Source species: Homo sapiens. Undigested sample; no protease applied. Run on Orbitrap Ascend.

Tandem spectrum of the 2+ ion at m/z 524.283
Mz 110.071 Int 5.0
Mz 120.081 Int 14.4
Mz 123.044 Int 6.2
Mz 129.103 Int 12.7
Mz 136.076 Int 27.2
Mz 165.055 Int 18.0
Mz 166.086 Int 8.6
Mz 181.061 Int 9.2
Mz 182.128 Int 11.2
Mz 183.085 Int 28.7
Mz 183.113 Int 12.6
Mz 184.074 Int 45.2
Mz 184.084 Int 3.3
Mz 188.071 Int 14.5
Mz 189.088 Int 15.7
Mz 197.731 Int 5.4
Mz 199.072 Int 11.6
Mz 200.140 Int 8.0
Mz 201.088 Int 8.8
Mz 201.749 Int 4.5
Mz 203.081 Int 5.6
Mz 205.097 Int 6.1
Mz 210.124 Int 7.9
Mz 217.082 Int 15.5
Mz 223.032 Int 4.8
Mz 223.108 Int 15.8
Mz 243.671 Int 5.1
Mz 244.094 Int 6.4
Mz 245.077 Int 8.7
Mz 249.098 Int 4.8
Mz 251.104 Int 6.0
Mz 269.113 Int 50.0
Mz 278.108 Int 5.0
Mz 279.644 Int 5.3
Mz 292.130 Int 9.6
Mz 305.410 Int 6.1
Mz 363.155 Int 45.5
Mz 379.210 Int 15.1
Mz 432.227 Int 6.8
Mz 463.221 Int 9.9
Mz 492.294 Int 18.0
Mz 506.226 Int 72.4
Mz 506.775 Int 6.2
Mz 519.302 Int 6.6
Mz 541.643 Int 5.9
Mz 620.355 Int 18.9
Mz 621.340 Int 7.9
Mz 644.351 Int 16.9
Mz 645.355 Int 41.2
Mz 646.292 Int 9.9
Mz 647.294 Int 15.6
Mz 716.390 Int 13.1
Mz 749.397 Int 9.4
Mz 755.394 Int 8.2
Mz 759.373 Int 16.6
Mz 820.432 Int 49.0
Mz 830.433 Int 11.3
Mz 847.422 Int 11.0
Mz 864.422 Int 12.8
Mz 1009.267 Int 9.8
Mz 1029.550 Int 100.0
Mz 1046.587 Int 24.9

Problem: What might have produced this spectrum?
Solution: QVAEQLRGF, firm, 99%

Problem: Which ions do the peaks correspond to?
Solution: 120.08: imm F | 166.09: y1 | 200.14: a2 | 205.10: y2-18 | 210.12: b2-18 | 223.11: y2 | 379.21: y3 | 492.29: y4 | 620.36: y5 | 749.40: y6 | 820.43: y7

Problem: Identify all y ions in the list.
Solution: y1, y2, y3, y4, y5, y6 and y7.

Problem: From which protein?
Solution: Laminin subunit beta-3 (LAMB3, Q13751), residues 834 to 842.

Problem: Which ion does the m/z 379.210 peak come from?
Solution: It is y3 at m/z 379.210: the last 3 residues (RGF), charge 1+.